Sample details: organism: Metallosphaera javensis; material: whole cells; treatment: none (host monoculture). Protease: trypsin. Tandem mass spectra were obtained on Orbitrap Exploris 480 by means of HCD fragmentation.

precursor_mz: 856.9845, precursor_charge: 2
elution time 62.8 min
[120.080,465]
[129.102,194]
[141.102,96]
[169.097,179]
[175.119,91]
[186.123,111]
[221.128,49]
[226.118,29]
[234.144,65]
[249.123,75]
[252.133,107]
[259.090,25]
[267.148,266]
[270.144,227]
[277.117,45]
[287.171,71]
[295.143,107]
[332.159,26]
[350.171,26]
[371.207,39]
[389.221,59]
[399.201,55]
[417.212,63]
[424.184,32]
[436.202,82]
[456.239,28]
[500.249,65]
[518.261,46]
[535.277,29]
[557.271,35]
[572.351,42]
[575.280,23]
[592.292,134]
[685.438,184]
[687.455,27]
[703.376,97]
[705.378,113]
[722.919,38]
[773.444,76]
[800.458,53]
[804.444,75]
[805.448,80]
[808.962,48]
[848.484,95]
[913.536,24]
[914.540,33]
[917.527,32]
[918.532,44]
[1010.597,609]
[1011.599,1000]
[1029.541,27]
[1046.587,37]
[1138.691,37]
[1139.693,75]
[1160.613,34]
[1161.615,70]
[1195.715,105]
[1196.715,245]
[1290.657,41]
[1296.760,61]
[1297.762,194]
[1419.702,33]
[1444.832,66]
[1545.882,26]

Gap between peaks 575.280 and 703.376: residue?
The peaks are 128.096 apart, matching lysine (K) with residue mass 128.095.

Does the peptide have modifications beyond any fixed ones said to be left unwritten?
No modifications to list.

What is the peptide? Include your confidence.
PATFTGKPIDLGGLAVR, probability 0.99

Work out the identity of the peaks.
120.080	imm(F)
141.102	a(2)
169.097	b(2)
175.119	y(1)
186.123	internal GK
221.128	internal TF-CO
249.123	internal TF
252.133	b(3)-H2O
270.144	b(3)
287.171	internal TGK
332.159	internal TFT-H2O
350.171	internal TFT
399.201	b(4)-H2O
417.212	b(4)
500.249	b(5)-H2O
518.261	b(5)
557.271	b(6)-H2O
572.351	y(6)
575.280	b(6)
685.438	y(7)
703.376	b(7)
800.458	y(8)
913.536	y(9)
1010.597	y(10)
1138.691	y(11)
1195.715	y(12)
1296.760	y(13)

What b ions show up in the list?
b2, b3, b4, b5, b6 and b7.

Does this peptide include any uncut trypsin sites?
No.